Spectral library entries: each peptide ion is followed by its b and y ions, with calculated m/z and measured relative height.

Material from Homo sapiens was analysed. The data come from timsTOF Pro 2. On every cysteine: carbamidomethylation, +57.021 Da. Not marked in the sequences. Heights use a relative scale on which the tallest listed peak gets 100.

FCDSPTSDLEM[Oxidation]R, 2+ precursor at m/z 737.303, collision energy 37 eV
322.15 100 [y2]
423.13 73 [b3]
451.20 90 [y3]
510.17 92 [b4]
564.28 58 [y4]
708.27 72 [b6]
766.34 74 [y6]
867.39 56 [y7]
910.32 66 [b8]
964.44 83 [y8]
1023.41 40 [b9]
1051.47 42 [y9]
1166.50 55 [y10]

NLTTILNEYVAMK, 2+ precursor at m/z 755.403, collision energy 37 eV
228.13 80 [b2]
329.18 68 [b3]
448.26 63 [y4]
543.31 63 [b5]
656.40 100 [b6]
740.36 64 [y6]
854.41 90 [y7]
899.48 43 [b8]
967.49 43 [y8]
1080.58 81 [y9]
1181.62 51 [y10]

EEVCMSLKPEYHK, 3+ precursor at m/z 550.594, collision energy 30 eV
259.09 31 [b2]
401.22 42 [y6 2+]
447.24 33 [y3]
501.27 71 [y8 2+]
566.79 50 [y9 2+]
576.28 36 [y4]
646.81 80 [y10 2+]
673.33 100 [y5]
696.34 42 [y11 2+]
760.87 24 [y12 2+]
801.43 38 [y6]
1001.54 46 [y8]
1074.50 24 [b9]
1132.58 16 [y9]

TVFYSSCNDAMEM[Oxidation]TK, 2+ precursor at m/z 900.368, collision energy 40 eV
348.19 100 [b3]
395.20 36 [y3]
511.26 18 [b4]
524.24 44 [y4]
598.29 41 [b5]
655.28 26 [y5]
726.32 60 [y6]
841.34 45 [y7]
845.35 34 [b7]
955.39 32 [y8]
959.39 41 [b8]
1115.42 31 [y9]
1145.46 25 [b10]
1202.45 13 [y10]
1289.48 16 [y11]

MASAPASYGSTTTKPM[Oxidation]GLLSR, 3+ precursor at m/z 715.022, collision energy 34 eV
290.12 62 [b3]
361.15 43 [b4]
375.24 64 [y3]
529.24 46 [b6]
610.84 41 [y11 2+]
654.35 58 [y12 2+]
682.86 77 [y13 2+]
764.40 64 [y14 2+]
789.43 29 [y7]
807.91 55 [y15 2+]
843.43 54 [y16 2+]
884.92 62 [b18 2+]
891.96 100 [y17 2+]
927.47 81 [y18 2+]
970.99 34 [y19 2+]
1006.51 55 [y20 2+]
1119.62 40 [y10]
1527.78 53 [y14]

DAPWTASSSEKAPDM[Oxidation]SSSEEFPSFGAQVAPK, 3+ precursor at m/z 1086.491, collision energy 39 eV
244.17 70 [y2]
315.20 52 [y3]
470.20 57 [b4]
501.27 80 [y10 2+]
542.33 59 [y5]
571.25 64 [b5]
574.81 51 [y11 2+]
613.37 54 [y6]
642.29 48 [b6]
670.39 62 [y7]
747.37 100 [y14 2+]
816.35 6 [b8]
817.46 56 [y8]
990.91 25 [b19 2+]
1001.54 71 [y10]
1013.96 74 [y19 2+]
1049.48 57 [y20 2+]
1055.43 84 [b20 2+]
1128.97 66 [b21 2+]
1148.61 56 [y11]
1231.56 87 [b12]
1277.65 38 [y12]
1394.63 17 [y27 2+]
1507.65 50 [b29 2+]
1580.76 74 [y15]

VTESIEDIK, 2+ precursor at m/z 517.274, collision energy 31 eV
260.20 100 [y2]
375.22 44 [y3]
417.20 53 [b4]
504.27 47 [y4]
530.28 47 [b5]
617.35 44 [y5]
704.38 26 [y6]
833.43 87 [y7]
934.47 37 [y8]